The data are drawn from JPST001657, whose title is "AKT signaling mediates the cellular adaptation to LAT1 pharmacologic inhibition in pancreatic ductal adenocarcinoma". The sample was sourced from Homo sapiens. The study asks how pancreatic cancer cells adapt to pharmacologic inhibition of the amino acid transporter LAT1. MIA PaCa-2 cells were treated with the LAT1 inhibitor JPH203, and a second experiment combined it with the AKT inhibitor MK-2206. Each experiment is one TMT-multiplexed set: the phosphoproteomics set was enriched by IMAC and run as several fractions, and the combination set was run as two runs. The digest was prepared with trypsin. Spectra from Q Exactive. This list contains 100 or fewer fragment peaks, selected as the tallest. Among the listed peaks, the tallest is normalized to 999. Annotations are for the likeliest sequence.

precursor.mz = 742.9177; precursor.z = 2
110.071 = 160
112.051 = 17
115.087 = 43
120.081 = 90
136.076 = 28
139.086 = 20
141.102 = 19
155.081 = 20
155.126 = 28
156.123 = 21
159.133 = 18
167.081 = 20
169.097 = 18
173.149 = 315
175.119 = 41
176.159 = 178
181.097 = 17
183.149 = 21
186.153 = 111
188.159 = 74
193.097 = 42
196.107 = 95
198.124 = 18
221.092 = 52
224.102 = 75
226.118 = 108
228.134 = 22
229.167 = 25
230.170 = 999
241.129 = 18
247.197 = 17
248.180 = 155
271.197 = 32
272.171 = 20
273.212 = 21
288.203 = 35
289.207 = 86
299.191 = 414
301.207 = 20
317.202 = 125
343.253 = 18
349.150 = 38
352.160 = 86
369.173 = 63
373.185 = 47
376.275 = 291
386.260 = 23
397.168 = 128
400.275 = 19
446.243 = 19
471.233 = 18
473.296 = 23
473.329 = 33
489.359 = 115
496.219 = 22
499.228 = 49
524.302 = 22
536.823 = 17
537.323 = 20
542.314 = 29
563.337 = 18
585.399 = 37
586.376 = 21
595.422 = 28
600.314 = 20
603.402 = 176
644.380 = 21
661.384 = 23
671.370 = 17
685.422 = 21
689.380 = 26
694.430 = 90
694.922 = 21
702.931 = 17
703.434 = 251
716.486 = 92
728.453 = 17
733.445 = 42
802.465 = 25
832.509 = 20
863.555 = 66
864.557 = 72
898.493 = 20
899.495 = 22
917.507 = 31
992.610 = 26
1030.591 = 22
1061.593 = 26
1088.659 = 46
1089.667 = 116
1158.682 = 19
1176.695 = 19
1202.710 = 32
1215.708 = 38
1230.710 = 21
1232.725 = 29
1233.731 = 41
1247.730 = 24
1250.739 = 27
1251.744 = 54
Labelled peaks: y1 = 376.275 | y2 = 489.359 | y3 = 603.402 | y4 = 716.486 | y5 = 863.555 | y7 = 1088.659 | b1 = 397.168 | y3-NH3 = 586.376 | b3-H3PO4 = 524.302 | b4-H3PO4 = 671.370 | b6-H3PO4 = 898.493 | a1 = 369.173 | immonium F = 120.081 | cleaved tag = 230.170 | y5 M+1 = 864.557 | b6-H3PO4 M+1 = 899.495
Rank 1: [+229.1629]-S[+79.9663]PQFINLK[+229.1629]
Probability: 0.99
Modified residues: a TMT 6/10/11-plex tag on the N-terminus, phosphorylation on S1 and a TMT 6/10/11-plex tag on K8
Theoretical neutral mass: 1483.8206 Da
Precursor mass error: +0.2 ppm
Explained intensity: 35%
Backbone bonds with an ion: 6 of 7
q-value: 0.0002
Observed mass: 1483.821 Da
Residues the ladder does not order: P2-Q3